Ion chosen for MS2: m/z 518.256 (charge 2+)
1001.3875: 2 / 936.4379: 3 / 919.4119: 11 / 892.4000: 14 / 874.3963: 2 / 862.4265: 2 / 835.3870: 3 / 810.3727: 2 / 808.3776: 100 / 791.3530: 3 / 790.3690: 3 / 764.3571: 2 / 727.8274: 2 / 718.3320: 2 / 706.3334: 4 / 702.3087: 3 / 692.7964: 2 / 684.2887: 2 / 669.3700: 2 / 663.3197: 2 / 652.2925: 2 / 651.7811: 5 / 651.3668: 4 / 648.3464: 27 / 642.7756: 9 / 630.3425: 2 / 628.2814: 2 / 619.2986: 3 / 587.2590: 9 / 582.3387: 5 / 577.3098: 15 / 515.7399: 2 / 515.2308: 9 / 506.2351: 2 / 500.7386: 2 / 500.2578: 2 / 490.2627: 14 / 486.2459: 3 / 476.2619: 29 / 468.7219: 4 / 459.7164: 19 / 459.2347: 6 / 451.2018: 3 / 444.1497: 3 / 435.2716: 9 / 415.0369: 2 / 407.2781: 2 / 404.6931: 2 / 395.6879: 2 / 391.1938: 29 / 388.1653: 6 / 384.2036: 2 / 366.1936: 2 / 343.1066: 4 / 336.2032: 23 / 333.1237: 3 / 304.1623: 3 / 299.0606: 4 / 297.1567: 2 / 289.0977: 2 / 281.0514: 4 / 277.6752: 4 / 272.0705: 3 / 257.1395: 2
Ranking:
* VQC[Carbamidomethyl]ATPGFR - 99%
Chemical formula: C44H70N14O13S
Calculated mass: 1034.4967 Da
Matched intensity: 52%
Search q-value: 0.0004
Taxon: Myxococcus xanthus
Fragment assignments: internal-QC[Carbamidomethyl] 289.0977; internal-C[Carbamidomethyl]AT 333.1237; b3 388.1653; y7-H2O^2+ 395.6879; y7^2+ 404.6931; y4-NH3 459.2347; y8-H2O^2+ 459.7164; y8^2+ 468.7219; y4 476.2619; y5 577.3098; y6-H2O 630.3425; y6 648.3464; y7-H2O 790.3690; y7-NH3 791.3530; y7 808.3776; y8-NH3 919.4119; y8 936.4379
Probably mixed in: VVHVFSTEGSHGESEVSER/4 at m/z 518.75, with y2 304.1623; b3 336.2032; y3 391.1938; b4 435.2716; y4 490.2627; b5 582.3387; b6 669.3700; y6 706.3334; y8 892.4000

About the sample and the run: The biological source of the sample is Myxococcus xanthus DK 1622. Conditions of this sample: strain: DK1622 background; material: cells. The proteins underwent trypsin digestion. Fragmentation was carried out by HCD, with Orbitrap Exploris 480 as the instrument.